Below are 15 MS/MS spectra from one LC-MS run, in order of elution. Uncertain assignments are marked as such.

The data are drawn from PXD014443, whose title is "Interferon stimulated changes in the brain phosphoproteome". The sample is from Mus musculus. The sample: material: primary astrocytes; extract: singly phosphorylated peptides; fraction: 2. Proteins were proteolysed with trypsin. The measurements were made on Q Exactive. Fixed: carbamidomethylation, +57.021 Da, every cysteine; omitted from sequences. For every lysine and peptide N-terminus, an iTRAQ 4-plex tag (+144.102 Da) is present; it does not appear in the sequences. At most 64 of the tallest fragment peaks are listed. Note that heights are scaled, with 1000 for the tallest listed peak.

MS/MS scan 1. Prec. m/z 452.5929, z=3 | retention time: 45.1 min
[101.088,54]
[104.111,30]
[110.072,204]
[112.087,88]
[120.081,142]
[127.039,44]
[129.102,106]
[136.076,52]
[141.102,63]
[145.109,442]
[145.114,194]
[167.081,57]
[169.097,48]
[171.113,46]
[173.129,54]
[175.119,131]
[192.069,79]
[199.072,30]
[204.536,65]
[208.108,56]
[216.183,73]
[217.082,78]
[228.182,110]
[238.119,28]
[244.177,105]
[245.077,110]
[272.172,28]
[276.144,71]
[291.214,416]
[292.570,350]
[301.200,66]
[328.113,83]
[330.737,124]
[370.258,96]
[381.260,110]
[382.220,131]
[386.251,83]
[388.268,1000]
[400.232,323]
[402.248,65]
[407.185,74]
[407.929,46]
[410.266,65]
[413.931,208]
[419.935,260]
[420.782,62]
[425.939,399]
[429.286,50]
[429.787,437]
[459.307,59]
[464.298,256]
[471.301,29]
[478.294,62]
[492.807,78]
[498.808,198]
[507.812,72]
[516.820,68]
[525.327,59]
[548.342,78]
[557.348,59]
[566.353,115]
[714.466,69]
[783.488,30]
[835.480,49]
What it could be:
#1 VSS[+79.9663]PTKPK [0.95]
Modified residues: phosphorylation on S3
Bond coverage: 6 of 7
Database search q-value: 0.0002
Peak assignments:
291.214 y1
388.268 y2
330.737 y3(2+)
381.260 y4(2+)
429.787 y5(2+)
244.177 b1
370.258 y2-H2O
420.782 y5-H2O(2+)
464.298 y6-H3PO4(2+)
507.812 y7-H3PO4(2+)
400.232 b3-H3PO4
216.183 a1
419.935 precursor-H3PO4(3+)
145.109 tag ion

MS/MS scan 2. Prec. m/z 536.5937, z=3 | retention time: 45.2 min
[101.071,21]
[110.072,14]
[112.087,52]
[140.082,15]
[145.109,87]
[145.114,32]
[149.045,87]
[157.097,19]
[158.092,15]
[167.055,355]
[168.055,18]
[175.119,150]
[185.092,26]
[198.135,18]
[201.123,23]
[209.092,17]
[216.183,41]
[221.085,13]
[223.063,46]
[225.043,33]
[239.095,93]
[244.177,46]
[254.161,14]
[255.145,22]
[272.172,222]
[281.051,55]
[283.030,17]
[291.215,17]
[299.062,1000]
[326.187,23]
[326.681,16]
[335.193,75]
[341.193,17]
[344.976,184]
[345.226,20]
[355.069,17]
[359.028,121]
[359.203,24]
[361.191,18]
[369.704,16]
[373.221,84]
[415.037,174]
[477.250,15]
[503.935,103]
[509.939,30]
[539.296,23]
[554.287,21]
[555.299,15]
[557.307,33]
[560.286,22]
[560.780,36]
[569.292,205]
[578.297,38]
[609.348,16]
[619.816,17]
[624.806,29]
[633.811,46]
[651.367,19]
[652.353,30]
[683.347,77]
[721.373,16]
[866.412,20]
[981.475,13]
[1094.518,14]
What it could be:
#1 VEPSSQS[+79.9663]PGRSPR [0.95]
Modified residues: phosphorylation on S7
Bond coverage: 7 of 12
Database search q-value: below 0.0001
Peak assignments:
175.119 y1
272.172 y2
359.203 y3
335.193 y6(2+)
244.177 b1
373.221 b2
557.307 b4
158.092 y1-NH3
254.161 y2-H2O
255.145 y2-NH3
341.193 y3-H2O
555.299 y5-NH3
651.367 y6-H2O
652.353 y6-NH3
326.187 y6-H2O(2+)
326.681 y6-NH3(2+)
369.704 y7-H3PO4(2+)
477.250 y9-H3PO4(2+)
569.292 y11-H3PO4(2+)
633.811 y12-H3PO4(2+)
539.296 b4-H2O
619.816 b11-H3PO4(2+)
216.183 a1
345.226 a2
503.935 precursor-H3PO4(3+)
101.071 immonium Q
112.087 immonium R-NH3
145.109 tag ion

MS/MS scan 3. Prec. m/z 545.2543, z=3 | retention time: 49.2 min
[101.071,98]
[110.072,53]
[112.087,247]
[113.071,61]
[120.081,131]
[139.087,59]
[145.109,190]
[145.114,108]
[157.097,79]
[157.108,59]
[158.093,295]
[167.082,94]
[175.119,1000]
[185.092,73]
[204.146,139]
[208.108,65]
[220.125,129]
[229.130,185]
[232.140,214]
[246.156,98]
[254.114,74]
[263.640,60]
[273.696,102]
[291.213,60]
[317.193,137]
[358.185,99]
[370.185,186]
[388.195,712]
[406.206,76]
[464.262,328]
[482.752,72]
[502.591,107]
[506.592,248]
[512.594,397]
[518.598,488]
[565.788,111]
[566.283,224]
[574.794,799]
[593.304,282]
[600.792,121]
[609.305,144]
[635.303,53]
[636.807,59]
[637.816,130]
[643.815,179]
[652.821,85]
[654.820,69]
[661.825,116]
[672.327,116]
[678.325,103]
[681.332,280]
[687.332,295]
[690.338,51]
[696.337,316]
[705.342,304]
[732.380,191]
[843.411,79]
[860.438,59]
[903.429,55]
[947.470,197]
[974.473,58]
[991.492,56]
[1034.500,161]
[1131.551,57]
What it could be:
#1 SSS[+79.9663]PSSQREFAAR [0.95]
Modified residues: phosphorylation on S3
Bond coverage: 8 of 12
Peak assignments:
175.119 y1
246.156 y2
317.193 y3
464.262 y4
593.304 y5
482.752 y8(2+)
574.794 y10(2+)
232.140 b1
157.108 y1-H2O
158.093 y1-NH3
229.130 y2-NH3
732.380 y6-NH3
860.438 y7-NH3
947.470 y8-NH3
1034.500 y9-NH3
1131.551 y10-NH3
565.788 y10-H2O(2+)
566.283 y10-NH3(2+)
609.305 y11-H3PO4(2+)
652.821 y12-H3PO4(2+)
388.195 b3-H3PO4
681.332 b12-H3PO4(2+)
204.146 a1
512.594 precursor-H3PO4(3+)
157.097 int. PS-CO
167.082 int. PS-H2O
185.092 int. PS
101.071 immonium Q
112.087 immonium R-NH3
120.081 immonium F
145.109 tag ion

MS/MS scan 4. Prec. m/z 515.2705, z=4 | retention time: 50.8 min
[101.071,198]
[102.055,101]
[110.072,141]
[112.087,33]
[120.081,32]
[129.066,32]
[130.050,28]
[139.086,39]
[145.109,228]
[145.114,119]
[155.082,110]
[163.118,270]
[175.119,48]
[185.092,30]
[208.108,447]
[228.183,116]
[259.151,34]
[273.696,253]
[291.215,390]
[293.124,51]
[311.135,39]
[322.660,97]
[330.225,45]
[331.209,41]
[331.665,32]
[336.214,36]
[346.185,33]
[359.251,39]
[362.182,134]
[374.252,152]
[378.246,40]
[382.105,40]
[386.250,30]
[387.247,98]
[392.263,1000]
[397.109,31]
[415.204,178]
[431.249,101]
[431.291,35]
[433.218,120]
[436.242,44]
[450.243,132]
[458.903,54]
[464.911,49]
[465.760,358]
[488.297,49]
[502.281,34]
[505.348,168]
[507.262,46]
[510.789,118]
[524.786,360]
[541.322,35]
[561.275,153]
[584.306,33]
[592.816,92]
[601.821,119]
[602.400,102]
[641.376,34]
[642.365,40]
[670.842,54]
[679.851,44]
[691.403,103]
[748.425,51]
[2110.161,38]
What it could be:
#1 NSSQTGGKPGSS[+79.9663]PITK [0.95]
Modified residues: phosphorylation on S12
Bond coverage: 10 of 15
Peak assignments:
291.215 y1
392.263 y2
505.348 y3
602.400 y4
259.151 b1
346.185 b2
433.218 b3
561.275 b4
524.786 b8(2+)
601.821 b10(2+)
374.252 y2-H2O
336.214 y5-H3PO4(2+)
415.204 b3-H2O
592.816 b10-H2O(2+)
679.851 b12-H3PO4(2+)
155.082 int. PG
330.225 int. GK
387.247 int. GGK
488.297 int. TGGK
101.071 immonium Q
145.109 tag ion

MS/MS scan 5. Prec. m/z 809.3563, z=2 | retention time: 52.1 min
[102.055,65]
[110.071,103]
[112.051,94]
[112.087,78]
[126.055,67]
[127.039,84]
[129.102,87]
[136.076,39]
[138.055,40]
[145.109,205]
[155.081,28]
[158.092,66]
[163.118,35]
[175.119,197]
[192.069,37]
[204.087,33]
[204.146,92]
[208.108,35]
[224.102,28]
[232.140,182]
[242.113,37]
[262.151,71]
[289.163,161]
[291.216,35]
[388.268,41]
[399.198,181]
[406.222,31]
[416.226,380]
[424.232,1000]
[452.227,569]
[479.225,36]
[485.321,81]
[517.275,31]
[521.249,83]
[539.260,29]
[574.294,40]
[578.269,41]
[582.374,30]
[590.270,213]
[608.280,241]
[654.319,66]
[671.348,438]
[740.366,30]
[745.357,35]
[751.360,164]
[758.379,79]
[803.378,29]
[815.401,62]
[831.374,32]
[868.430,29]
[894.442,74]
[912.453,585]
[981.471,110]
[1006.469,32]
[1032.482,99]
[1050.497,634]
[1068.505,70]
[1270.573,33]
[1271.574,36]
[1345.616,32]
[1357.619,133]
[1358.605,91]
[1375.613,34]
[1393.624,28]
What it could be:
#1 SGYSS[+79.9663]PGSPGTPGSR [0.99]
Modified residues: phosphorylation on S5
Bond coverage: 13 of 14
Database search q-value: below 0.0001
Peak assignments:
175.119 y1
262.151 y2
416.226 y4
517.275 y5
574.294 y6
671.348 y7
758.379 y8
815.401 y9
912.453 y10
232.140 b1
289.163 b2
452.227 b3
539.260 b4
158.092 y1-NH3
399.198 y4-NH3
654.319 y7-NH3
740.366 y8-H2O
894.442 y10-H2O
981.471 y11-H3PO4
1068.505 y12-H3PO4
521.249 b4-H2O
608.280 b5-H3PO4
1345.616 b14-H3PO4
204.146 a1
424.232 a3
155.081 int. PG
224.102 int. PGS-H2O
242.113 int. PGS
112.087 immonium R-NH3
136.076 immonium Y
145.109 tag ion

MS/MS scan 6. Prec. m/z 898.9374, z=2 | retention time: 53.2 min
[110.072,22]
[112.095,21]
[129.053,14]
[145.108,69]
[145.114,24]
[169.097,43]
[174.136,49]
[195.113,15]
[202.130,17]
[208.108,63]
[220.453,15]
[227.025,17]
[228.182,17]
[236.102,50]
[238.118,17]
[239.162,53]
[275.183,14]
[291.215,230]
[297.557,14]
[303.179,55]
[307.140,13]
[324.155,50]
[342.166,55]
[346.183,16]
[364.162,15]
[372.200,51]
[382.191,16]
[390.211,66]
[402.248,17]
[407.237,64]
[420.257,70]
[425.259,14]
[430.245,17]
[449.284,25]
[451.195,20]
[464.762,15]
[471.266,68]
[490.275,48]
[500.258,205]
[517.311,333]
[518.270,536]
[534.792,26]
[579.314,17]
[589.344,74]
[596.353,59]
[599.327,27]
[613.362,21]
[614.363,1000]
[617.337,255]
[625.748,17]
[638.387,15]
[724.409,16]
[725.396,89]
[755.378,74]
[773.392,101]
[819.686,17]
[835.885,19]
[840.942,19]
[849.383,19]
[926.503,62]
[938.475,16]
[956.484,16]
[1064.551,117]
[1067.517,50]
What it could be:
#1 GTSQVSS[+79.9663]PSQPPEK [0.80]
#2 GTSQVS[+79.9663]SPSQPPEK [0.20]
Positional isomers that this scan does not fully resolve.
Peak assignments (best match):
291.215 y1
420.257 y2
517.311 y3
614.363 y4
926.503 y7
202.130 b1
303.179 b2
390.211 b3
518.270 b4
617.337 b5
402.248 y2-H2O
596.353 y4-H2O
724.409 y5-H2O
725.396 y5-NH3
372.200 b3-H2O
500.258 b4-H2O
599.327 b5-H2O
773.392 b7-H3PO4
174.136 a1
275.183 a2
490.275 a4
589.344 a5
195.113 int. PP
324.155 int. PPE
145.108 tag ion

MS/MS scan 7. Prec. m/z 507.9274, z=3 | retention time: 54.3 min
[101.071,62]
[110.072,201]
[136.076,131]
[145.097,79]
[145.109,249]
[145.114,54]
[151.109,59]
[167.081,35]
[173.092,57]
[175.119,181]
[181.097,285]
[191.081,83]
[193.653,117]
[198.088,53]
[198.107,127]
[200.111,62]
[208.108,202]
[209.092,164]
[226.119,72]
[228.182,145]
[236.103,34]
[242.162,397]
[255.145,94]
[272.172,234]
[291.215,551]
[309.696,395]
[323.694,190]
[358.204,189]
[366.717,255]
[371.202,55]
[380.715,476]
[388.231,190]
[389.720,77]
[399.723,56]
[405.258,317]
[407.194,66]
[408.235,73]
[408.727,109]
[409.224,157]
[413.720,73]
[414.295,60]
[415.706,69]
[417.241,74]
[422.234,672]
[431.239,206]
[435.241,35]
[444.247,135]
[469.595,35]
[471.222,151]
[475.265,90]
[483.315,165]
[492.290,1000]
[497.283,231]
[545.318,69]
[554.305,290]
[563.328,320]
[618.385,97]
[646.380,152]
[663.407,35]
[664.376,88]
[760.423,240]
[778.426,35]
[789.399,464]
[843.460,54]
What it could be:
#1 RLS[+79.9663]YNTASNK [0.99]
Modified residues: phosphorylation on S3
Bond coverage: 8 of 9
Peak assignments:
291.215 y1
405.258 y2
492.290 y3
563.328 y4
664.376 y5
778.426 y6
151.109 b1(2+)
414.295 b2
388.231 y2-NH3
545.318 y4-H2O
483.315 b3-H3PO4
242.162 b3-H3PO4(2+)
646.380 b4-H3PO4
323.694 b4-H3PO4(2+)
760.423 b5-H3PO4
380.715 b5-H3PO4(2+)
431.239 b6-H3PO4(2+)
471.222 b6-H2O(2+)
475.265 precursor-H3PO4(3+)
145.097 int. TA-CO
173.092 int. TA
136.076 immonium Y
145.109 tag ion

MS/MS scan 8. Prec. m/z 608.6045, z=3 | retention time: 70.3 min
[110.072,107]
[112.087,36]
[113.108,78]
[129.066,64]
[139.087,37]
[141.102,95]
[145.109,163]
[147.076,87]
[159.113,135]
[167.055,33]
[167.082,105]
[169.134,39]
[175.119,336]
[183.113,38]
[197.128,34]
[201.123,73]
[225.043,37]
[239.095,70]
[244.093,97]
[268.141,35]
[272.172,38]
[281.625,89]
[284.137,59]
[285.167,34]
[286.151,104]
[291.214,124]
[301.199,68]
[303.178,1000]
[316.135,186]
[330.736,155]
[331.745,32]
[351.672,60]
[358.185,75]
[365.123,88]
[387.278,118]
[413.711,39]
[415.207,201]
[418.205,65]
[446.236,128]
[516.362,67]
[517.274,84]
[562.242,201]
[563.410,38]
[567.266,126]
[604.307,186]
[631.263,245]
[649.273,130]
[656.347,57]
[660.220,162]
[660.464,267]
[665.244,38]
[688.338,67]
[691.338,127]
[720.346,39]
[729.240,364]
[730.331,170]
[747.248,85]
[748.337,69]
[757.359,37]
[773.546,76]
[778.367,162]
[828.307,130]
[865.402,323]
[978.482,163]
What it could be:
#1 SGS[+79.9663]GM[+15.9949]SVISSSSVDQR [0.80]
#2 S[+79.9663]GSGM[+15.9949]SVISSSSVDQR [0.20]
Positional isomers that this scan does not fully resolve.
Peak assignments (best match):
175.119 y1
303.178 y2
418.205 y3
517.274 y4
604.307 y5
691.338 y6
778.367 y7
865.402 y8
978.482 y9
660.220 b5
747.248 b6
285.167 y2-H2O
286.151 y2-NH3
358.185 b3-H3PO4
415.207 b4-H3PO4
562.242 b5-H3PO4
649.273 b6-H3PO4
729.240 b6-H2O
748.337 b7-H3PO4
828.307 b7-H2O
183.113 int. IS-H2O
201.123 int. IS
244.093 int. DQ
112.087 immonium R-NH3
145.109 tag ion

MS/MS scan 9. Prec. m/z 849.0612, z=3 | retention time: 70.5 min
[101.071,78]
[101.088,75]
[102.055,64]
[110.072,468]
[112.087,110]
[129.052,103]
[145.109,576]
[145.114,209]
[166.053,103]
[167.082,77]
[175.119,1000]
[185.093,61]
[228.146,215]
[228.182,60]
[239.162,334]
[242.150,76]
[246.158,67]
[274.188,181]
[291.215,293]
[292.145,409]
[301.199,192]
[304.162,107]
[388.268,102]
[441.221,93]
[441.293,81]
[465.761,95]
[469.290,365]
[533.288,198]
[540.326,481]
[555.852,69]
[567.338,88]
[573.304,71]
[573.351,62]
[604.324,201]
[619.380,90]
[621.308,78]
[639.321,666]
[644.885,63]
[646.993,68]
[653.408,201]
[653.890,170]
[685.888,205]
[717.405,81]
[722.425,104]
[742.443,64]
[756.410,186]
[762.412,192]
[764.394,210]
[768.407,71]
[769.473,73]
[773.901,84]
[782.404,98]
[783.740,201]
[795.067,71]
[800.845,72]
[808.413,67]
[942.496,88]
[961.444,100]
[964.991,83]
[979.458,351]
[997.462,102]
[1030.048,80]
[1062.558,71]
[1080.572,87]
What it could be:
#1 M[+15.9949]LQAIS[+79.9663]PKQSPSSS[+79.9663]PTHER [0.80]
#2 M[+15.9949]LQAISPKQS[+79.9663]PSSS[+79.9663]PTHER [0.05]
#3 M[+15.9949]LQAIS[+79.9663]PKQSPSS[+79.9663]SPTHER [0.05]
Positional isomers that this scan does not fully resolve.
Peak assignments (best match):
175.119 y1
304.162 y2
441.221 y3
639.321 y5
292.145 b1
533.288 b3
604.324 b4
717.405 b5
621.308 y5-H2O
979.458 y9-H3PO4
782.404 y13-H3PO4(2+)
469.290 b3-CH4SO
540.326 b4-CH4SO
653.408 b5-CH4SO
685.888 b10-H3PO4(2+)
101.071 immonium Q
102.055 immonium E
110.072 immonium H
112.087 immonium R-NH3
145.109 tag ion

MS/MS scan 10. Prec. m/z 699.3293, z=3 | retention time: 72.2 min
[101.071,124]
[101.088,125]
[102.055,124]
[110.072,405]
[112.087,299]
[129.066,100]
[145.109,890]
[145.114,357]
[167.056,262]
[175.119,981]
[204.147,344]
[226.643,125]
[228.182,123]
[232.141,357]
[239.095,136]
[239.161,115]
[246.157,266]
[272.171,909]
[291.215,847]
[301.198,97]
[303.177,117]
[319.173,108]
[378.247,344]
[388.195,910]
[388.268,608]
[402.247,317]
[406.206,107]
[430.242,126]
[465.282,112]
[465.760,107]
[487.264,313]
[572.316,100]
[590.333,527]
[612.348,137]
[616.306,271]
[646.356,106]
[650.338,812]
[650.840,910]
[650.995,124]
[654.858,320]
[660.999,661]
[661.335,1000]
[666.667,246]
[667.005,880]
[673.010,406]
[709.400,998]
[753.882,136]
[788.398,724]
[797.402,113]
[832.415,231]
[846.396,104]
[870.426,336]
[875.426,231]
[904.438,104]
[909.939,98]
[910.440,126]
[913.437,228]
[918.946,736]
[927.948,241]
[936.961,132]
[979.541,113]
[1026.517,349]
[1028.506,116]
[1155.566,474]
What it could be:
#1 SSSS[+79.9663]SQESLNRPFSSK [0.45]
#2 SSSSS[+79.9663]QESLNRPFSSK [0.35]
#3 SSS[+79.9663]SSQESLNRPFSSK [0.05]
Positional isomers that this scan does not fully resolve.
Peak assignments (best match):
291.215 y1
378.247 y2
465.282 y3
612.348 y4
709.400 y5
979.541 y7
590.333 y9(2+)
654.858 y10(2+)
232.141 b1
319.173 b2
406.206 b3
753.882 y12-NH3(2+)
388.195 b3-H2O
204.147 a1
101.071 immonium Q
102.055 immonium E
112.087 immonium R-NH3
145.109 tag ion

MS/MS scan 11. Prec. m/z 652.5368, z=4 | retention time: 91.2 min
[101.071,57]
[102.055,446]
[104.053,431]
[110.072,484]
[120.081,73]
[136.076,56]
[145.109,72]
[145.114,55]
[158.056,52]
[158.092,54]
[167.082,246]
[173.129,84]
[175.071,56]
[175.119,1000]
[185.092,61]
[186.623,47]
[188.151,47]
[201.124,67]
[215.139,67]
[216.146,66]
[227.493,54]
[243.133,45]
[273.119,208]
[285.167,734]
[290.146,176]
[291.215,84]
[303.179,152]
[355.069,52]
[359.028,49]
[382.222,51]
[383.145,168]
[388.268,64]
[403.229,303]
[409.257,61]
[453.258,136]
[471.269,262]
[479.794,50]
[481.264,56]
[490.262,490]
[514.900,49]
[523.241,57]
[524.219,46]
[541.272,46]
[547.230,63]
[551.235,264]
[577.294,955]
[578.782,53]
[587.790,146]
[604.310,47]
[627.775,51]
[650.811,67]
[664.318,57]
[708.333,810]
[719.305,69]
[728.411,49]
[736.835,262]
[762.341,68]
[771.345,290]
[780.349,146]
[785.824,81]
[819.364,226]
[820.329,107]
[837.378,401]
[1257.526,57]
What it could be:
#1 AS[+79.9663]PALGSGHHDGSGDSLEMSSLDR [0.99]
Modified residues: phosphorylation on S2
Bond coverage: 13 of 23
Peak assignments:
175.119 y1
290.146 y2
403.229 y3
490.262 y4
577.294 y5
708.333 y6
837.378 y7
216.146 b1
383.145 b2
551.235 b4
664.318 b5
627.775 b11(2+)
785.824 b15(2+)
524.219 b15(3+)
158.092 y1-NH3
273.119 y2-NH3
819.364 y7-H2O
285.167 b2-H3PO4
382.222 b3-H3PO4
453.258 b4-H3PO4
578.782 b11-H3PO4(2+)
650.811 b13-H3PO4(2+)
719.305 b14-H2O(2+)
736.835 b15-H3PO4(2+)
780.349 b16-H3PO4(2+)
820.329 b16-H2O(2+)
188.151 a1
523.241 a4
173.129 int. SL-CO
175.071 int. SS
201.124 int. SL
215.139 int. LE-CO
243.133 int. LE
102.055 immonium E
104.053 immonium M
110.072 immonium H
145.109 tag ion

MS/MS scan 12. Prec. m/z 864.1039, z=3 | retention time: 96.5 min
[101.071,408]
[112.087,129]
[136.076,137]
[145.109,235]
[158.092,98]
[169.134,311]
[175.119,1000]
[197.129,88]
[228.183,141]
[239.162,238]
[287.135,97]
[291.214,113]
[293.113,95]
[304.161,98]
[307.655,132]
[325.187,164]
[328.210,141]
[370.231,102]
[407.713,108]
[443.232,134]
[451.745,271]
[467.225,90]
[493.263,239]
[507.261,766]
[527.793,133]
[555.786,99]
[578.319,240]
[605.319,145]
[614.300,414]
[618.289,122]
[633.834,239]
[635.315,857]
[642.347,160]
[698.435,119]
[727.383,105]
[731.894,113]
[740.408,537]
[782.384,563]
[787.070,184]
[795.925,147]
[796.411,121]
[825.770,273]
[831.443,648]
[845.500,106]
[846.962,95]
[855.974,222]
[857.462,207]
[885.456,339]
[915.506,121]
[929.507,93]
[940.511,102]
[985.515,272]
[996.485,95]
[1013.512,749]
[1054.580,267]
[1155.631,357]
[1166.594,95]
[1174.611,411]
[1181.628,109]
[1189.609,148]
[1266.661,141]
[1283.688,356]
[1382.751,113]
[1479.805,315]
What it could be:
#1 S[+79.9663]REDLSAQPVQTKFPAYER [0.99]
Modified residues: phosphorylation on S1
Bond coverage: 10 of 18
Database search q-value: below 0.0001
Peak assignments:
175.119 y1
304.161 y2
467.225 y3
635.315 y5
782.384 y6
1054.580 y7
527.793 y7(2+)
1155.631 y8
578.319 y8(2+)
1283.688 y9
642.347 y9(2+)
1382.751 y10
1479.805 y11
740.408 y11(2+)
158.092 y1-NH3
287.135 y2-NH3
618.289 y5-NH3
1266.661 y9-NH3
633.834 y9-NH3(2+)
731.894 y11-NH3(2+)
795.925 y12-NH3(2+)
370.231 b2-H3PO4
614.300 b4-H3PO4
307.655 b4-H3PO4(2+)
727.383 b5-H3PO4
407.713 b6-H3PO4(2+)
885.456 b7-H3PO4
443.232 b7-H3PO4(2+)
1013.512 b8-H3PO4
507.261 b8-H3PO4(2+)
555.786 b9-H3PO4(2+)
605.319 b10-H3PO4(2+)
855.974 b13-H3PO4(2+)
929.507 b14-H3PO4(2+)
831.443 precursor-H3PO4(3+)
169.134 int. PV-CO
197.129 int. PV
293.113 int. YE
325.187 int. QPV
698.435 int. PVQTK
845.500 int. PVQTKF
101.071 immonium Q
112.087 immonium R-NH3
136.076 immonium Y
145.109 tag ion

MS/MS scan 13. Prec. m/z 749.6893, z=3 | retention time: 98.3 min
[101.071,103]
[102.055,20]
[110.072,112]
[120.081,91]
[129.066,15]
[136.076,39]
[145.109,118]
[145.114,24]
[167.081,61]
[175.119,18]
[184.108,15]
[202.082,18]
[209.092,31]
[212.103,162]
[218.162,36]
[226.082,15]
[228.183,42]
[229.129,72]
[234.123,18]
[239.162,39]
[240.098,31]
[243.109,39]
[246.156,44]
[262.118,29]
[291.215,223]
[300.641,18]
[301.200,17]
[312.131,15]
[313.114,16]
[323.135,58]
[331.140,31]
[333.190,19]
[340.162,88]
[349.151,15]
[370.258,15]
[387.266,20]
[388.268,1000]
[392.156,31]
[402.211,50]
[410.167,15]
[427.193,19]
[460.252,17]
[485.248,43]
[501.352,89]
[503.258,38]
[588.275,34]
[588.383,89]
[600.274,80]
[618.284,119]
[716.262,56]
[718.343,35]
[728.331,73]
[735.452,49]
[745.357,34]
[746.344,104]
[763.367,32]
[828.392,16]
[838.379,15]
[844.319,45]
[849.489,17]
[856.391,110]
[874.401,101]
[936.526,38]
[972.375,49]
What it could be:
#1 TSS[+79.9663]TDQQPNQSNFSLPK [0.85]
#2 TSST[+79.9663]DQQPNQSNFSLPK [0.10]
Positional isomers that this scan does not fully resolve.
Modified residues: phosphorylation on S3
Bond coverage: 12 of 16
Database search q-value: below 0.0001
Peak assignments (best match):
291.215 y1
388.268 y2
501.352 y3
588.383 y4
735.452 y5
849.489 y6
936.526 y7
246.156 b1
333.190 b2
716.262 b5
844.319 b6
972.375 b7
370.258 y2-H2O
460.252 y7-NH3(2+)
402.211 b3-H3PO4
503.258 b4-H3PO4
618.284 b5-H3PO4
746.344 b6-H3PO4
874.401 b7-H3PO4
218.162 a1
184.108 int. PN-CO
202.082 int. SN
212.103 int. PN
234.123 int. NF-CO
243.109 int. NQ
262.118 int. NF
331.140 int. SNF-H2O
340.162 int. QPN
349.151 int. SNF
427.193 int. PNQS
101.071 immonium Q
120.081 immonium F
145.109 tag ion

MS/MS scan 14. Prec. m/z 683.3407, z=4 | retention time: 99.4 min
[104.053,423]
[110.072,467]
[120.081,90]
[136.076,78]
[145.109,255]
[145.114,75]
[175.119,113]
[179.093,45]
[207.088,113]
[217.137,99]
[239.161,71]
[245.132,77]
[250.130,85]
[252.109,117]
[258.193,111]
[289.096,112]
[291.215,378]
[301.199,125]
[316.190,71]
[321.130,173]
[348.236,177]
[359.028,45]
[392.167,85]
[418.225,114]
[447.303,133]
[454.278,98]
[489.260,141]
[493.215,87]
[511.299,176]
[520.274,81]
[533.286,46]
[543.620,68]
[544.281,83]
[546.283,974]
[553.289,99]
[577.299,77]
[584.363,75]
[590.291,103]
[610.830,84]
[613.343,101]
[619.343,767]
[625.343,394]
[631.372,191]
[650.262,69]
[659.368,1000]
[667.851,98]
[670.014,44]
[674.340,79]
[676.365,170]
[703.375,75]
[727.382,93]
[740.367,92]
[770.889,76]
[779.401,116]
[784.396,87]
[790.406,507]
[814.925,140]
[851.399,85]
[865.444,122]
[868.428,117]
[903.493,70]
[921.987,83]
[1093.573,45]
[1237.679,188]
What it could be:
#1 LCAGIMITAS[+79.9663]HNPKQDNGYK [0.95]
Modified residues: phosphorylation on S10
Bond coverage: 15 of 19
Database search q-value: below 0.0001
Peak assignments:
291.215 y1
454.278 y2
511.299 y3
625.343 y4
740.367 y5
868.428 y6
1237.679 y8
619.343 y8(2+)
676.365 y9(2+)
258.193 b1
418.225 b2
489.260 b3
546.283 b4
659.368 b5
790.406 b6
903.493 b7
851.399 y6-NH3
610.830 y8-NH3(2+)
667.851 y9-NH3(2+)
779.401 y11-H3PO4(2+)
814.925 y12-H3PO4(2+)
865.444 y13-H3PO4(2+)
921.987 y14-H3PO4(2+)
631.372 a5
217.137 int. IM-CO
245.132 int. IM
252.109 int. HN
289.096 int. CAG
613.343 int. PKQD
727.382 int. PKQDN
104.053 immonium M
110.072 immonium H
136.076 immonium Y
145.109 tag ion

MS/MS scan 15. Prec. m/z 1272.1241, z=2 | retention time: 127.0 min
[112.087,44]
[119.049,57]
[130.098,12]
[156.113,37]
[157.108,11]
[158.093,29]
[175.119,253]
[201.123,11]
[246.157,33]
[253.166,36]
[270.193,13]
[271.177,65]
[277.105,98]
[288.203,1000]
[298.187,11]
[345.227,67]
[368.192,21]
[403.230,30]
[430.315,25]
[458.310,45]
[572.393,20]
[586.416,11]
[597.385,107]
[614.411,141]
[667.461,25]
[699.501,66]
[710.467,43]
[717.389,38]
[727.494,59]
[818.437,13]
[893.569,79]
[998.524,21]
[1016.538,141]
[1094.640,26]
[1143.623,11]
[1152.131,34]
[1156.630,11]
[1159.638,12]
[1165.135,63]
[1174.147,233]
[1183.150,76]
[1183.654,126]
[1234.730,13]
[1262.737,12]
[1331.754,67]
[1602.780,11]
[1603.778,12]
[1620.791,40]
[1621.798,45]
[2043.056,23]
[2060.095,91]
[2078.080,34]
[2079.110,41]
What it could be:
#1 TVIRLPS[+79.9663]GSGPAS[+79.9663]PTTGSAVDIR [0.75]
#2 TVIRLPSGS[+79.9663]GPAS[+79.9663]PTTGSAVDIR [0.20]
Positional isomers that this scan does not fully resolve.
Peak assignments (best match):
175.119 y1
288.203 y2
403.230 y3
717.389 y7
818.437 y8
1016.538 y10
246.157 b1
345.227 b2
458.310 b3
614.411 b4
727.494 b5
157.108 y1-H2O
158.093 y1-NH3
270.193 y2-H2O
271.177 y2-NH3
998.524 y10-H2O
597.385 b4-NH3
710.467 b5-NH3
893.569 b7-H3PO4
1094.640 b10-H3PO4
1262.737 b12-H3PO4
2043.056 b20-H3PO4
430.315 a3
586.416 a4
699.501 a5
112.087 immonium R-NH3